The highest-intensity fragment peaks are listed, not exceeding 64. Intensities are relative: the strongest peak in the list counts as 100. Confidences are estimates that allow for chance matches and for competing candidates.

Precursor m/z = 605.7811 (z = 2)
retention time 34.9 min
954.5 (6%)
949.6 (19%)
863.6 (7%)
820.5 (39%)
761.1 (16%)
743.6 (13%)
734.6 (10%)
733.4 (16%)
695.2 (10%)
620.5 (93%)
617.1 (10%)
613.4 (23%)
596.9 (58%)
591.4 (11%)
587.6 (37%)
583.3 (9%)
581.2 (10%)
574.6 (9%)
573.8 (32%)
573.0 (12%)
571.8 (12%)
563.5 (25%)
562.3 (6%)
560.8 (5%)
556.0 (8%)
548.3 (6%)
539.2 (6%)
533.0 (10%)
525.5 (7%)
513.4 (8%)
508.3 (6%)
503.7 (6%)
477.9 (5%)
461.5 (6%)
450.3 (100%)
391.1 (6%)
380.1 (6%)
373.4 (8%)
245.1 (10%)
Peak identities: 245.1 is b2-NH3 | 373.4 is b3-H2O | 391.1 is b3 | 450.3 is y4 | 563.5 is y5 | 591.4 is b5 | 596.9 is parent-H2O^2+ | 620.5 is y6 | 733.4 is y7 | 743.6 is b7-H2O | 820.5 is y8 | 949.6 is y9
Call: NM(ox)ESIGLGM(ox)AR [high]
Modified residues: oxidation on M2 and oxidation on M9; Molecular formula: C47H83N15O18S2; Precursor mass error: -0.5 ppm; Share of listed intensity explained: 58%; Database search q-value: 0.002; Protein's organism: Homo sapiens; Neutral mass: 1209.548 Da; Order not shown by the fragments: N1-M2, G8-R11

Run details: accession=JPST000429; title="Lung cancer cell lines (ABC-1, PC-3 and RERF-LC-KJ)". Organism: Homo sapiens. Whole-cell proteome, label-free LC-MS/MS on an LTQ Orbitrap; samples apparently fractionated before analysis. Sample conditions: strain: PC-3; material: cells; health: lung adenocarcinoma. The digesting enzyme was trypsin. Fragmentation: CID; instrument: LTQ Orbitrap. MS2 resolution: low (0.5 m/z tolerance).